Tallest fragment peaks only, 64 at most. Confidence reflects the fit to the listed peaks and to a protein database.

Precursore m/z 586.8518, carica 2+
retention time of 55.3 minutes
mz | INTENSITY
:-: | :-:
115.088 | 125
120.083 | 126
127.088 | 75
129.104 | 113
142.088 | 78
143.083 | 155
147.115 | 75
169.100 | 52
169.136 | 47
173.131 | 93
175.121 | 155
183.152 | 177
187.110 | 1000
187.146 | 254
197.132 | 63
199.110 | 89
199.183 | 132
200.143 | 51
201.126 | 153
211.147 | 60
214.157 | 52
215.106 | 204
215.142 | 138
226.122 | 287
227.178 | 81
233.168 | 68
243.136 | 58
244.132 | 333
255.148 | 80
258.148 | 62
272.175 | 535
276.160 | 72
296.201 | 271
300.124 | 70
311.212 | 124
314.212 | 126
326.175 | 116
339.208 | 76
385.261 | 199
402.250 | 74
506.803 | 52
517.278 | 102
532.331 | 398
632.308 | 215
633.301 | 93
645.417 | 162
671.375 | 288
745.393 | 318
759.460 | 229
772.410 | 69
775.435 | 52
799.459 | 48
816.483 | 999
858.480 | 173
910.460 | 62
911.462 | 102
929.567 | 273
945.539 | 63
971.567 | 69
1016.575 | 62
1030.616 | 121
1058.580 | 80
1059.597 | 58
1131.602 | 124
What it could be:
#1 AATLGNLFIPR | 99%
PTMs: none
Formula: C54H89N15O14
Error: +15.1 ppm
Explained intensity: 49%
Bond coverage: 9 of 10
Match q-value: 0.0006
Peak annotations:
  175.121 y1 +R
  272.175 y2 +P
  385.261 y3 +I
  532.331 y4 +F
  645.417 y5 +L
  759.460 y6 +N
  816.483 y7 +G
  929.567 y8 +L
  1030.616 y9 +T
  143.083 b2 +AA
  244.132 b3 +T
  255.148 y2-NH3
  799.459 y7-NH3
  506.803 y9-H2O 2+
  226.122 b3-H2O
  339.208 b4-H2O
  115.088 a2
  183.152 int(IP-CO)
  187.146 int(TL-CO)
  197.132 int(TL-H2O)
  211.147 int(IP)
  215.142 int(TL)
  120.083 imm. F

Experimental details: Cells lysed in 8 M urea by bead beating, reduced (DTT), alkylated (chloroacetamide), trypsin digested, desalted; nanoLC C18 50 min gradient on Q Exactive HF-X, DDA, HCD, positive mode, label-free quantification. Sample conditions: material: bacterial cells; medium: meat simulation medium; time: exponential growth phase. Digestion of the proteins employed trypsin. For these measurements the instrument was Q Exactive HF-X and fragmentation was done by HCD.